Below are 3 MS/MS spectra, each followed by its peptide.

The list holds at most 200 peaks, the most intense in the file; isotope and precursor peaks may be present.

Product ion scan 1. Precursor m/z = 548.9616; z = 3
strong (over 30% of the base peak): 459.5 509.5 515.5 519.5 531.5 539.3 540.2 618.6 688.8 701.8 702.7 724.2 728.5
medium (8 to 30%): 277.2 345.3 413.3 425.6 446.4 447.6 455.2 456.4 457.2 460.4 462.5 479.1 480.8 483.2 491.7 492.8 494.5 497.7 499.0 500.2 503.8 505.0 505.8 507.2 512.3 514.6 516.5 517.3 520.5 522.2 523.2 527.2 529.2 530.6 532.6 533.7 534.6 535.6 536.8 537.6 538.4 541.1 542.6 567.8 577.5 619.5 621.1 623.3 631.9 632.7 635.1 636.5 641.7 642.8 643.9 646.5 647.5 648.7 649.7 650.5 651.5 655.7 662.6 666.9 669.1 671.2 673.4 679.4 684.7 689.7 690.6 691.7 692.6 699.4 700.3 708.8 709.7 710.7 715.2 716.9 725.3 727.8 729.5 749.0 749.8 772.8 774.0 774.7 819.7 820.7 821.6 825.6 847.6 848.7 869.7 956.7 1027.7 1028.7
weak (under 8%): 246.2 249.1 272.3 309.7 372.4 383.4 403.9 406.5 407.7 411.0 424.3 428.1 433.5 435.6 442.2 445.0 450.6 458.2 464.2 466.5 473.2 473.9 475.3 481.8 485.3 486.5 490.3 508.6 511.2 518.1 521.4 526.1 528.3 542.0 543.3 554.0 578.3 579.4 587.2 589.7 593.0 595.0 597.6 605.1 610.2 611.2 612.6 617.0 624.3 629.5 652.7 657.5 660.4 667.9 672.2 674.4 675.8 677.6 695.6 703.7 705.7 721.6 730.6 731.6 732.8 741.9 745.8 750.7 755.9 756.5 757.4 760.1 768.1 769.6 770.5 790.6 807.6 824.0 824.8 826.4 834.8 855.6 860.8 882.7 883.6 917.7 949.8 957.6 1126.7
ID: TPALETDPMAVFKPK
How sure: 99%
Fragment annotation: 372.4 is y3+ | 383.4 is b4+ | 413.3 is b8++ | 459.5 is y8++ | 479.1 is b9++ | 512.3 is b5+ | 514.6 is b10++ | 515.5 is y14+++ | 519.5 is y4+ | 520.5 is y4+ M+1 | 618.6 is y5+ | 619.5 is y5+ M+1 | 688.8 is y12++ | 701.8 is b13++ | 724.2 is y13++ | 728.5 is b7+ | 729.5 is b7+ M+1 | 772.8 is y14++ | 820.7 is y7+ | 821.6 is y7+ M+1 | 825.6 is b8+ | 917.7 is y8+ | 956.7 is b9+ | 957.6 is b9+ M+1 | 1027.7 is b10+ | 1028.7 is b10+ M+1 | 1126.7 is b11+

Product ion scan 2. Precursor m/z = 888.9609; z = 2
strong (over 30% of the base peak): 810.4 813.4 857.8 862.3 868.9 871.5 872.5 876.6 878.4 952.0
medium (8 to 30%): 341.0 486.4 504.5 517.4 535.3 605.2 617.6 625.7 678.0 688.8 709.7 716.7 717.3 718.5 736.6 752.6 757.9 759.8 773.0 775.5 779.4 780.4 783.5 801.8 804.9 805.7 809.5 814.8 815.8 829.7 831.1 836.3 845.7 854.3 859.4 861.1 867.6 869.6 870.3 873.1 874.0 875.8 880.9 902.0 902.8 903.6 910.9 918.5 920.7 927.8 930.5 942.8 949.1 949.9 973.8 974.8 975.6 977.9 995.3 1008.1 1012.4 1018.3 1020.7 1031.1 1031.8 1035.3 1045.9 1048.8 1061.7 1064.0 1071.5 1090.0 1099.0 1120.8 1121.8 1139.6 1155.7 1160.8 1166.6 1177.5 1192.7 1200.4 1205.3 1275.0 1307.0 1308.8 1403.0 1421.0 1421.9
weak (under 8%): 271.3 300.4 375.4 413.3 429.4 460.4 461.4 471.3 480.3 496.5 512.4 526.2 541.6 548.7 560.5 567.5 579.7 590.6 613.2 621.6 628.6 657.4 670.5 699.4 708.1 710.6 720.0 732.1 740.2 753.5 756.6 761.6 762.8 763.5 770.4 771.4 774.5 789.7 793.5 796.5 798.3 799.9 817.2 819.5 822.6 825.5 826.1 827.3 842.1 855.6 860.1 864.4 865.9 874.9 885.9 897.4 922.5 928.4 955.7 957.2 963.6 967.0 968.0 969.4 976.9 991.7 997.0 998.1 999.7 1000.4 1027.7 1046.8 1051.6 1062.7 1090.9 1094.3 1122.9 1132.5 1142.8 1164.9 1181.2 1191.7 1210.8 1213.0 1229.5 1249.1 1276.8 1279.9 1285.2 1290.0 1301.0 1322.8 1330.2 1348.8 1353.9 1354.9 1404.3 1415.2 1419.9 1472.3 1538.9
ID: NTAALDAFADAVIESLR
How sure: 90%
Fragment annotation: 375.4 is y3+ | 471.3 is b5+ | 657.4 is b7+ | 699.4 is y6-NH3+ | 770.4 is y7-NH3+ | 1120.8 is y10+ | 1191.7 is y11+ | 1419.9 is y13+

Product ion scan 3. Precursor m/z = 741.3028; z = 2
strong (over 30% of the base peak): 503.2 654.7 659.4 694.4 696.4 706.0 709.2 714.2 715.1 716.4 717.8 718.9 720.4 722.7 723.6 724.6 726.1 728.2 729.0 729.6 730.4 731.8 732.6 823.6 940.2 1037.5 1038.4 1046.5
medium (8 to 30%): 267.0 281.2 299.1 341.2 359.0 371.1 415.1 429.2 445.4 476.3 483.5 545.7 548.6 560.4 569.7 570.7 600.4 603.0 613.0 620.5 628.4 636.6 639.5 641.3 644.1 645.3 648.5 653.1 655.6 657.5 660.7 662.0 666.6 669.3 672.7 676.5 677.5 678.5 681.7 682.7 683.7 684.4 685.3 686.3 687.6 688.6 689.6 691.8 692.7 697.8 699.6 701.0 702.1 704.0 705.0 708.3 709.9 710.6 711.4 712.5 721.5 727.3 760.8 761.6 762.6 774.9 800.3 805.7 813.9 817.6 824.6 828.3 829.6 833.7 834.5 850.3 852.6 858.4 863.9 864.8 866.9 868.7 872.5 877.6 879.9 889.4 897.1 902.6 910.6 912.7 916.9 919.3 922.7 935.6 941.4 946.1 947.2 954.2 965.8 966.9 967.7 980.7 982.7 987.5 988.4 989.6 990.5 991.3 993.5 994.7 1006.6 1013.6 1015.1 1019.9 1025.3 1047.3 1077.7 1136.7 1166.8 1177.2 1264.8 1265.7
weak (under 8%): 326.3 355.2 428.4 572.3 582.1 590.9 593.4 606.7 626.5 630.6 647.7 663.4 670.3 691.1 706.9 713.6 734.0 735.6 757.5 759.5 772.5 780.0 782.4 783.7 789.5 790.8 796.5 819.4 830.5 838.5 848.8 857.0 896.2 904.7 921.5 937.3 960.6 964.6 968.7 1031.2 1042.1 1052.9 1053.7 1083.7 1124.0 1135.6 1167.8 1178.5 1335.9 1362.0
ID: GEEEDVEM[Oxidation]AEEAK
How sure: 90%
Fragment annotation: 445.4 is b4+ | 476.3 is y4+ | 560.4 is b5+ | 659.4 is b6+ | 694.4 is y6+ | 823.6 is y7+ | 824.6 is y7+ M+1 | 922.7 is y8+ | 935.6 is b8+ | 988.4 is b9-H2O+ | 1006.6 is b9+ | 1037.5 is y9+ | 1038.4 is y9+ M+1 | 1135.6 is b10+ | 1166.8 is y10+ | 1167.8 is y10+ M+1

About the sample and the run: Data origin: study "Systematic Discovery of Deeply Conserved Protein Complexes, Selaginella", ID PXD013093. Sample: Selaginella moellendorffii. Cleavage enzyme: trypsin. MS instrument: Orbitrap Fusion Lumos. The fragment scans are low resolution (about ±0.5 m/z).